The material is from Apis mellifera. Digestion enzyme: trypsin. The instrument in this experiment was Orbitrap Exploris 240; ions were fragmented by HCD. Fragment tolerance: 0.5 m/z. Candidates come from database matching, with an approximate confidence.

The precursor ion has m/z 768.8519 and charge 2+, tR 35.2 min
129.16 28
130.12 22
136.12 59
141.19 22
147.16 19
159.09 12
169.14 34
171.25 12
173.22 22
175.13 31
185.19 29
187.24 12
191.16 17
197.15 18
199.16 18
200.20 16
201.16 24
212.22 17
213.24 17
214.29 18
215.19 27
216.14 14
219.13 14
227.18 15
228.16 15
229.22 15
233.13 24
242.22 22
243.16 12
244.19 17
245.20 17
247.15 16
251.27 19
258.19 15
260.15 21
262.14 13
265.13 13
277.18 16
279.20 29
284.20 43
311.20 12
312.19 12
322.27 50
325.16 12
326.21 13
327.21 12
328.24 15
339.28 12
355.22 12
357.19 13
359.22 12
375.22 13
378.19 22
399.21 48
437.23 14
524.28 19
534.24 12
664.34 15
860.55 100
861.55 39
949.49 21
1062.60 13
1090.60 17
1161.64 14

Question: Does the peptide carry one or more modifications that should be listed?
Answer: No.

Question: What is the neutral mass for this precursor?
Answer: Taking the proton mass 1.00728 off the m/z and then multiplying by 2 gives 1535.689 Da.

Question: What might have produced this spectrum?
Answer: YDPADDPVLNDFR, probability 0.99

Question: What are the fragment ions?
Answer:
| m/z | ion |
|---|---|
| 860.55 | y7 |
| 322.27 | y2 |
| 861.55 | y7+i |
| 175.13 | y1 |
| 279.20 | b2 |
| 251.27 | a2 |
| 1090.60 | y9 |
| 664.34 | y5 |
| 1161.64 | y10 |
| 437.23 | y3 |
| 534.24 | a5 or y4-NH3 |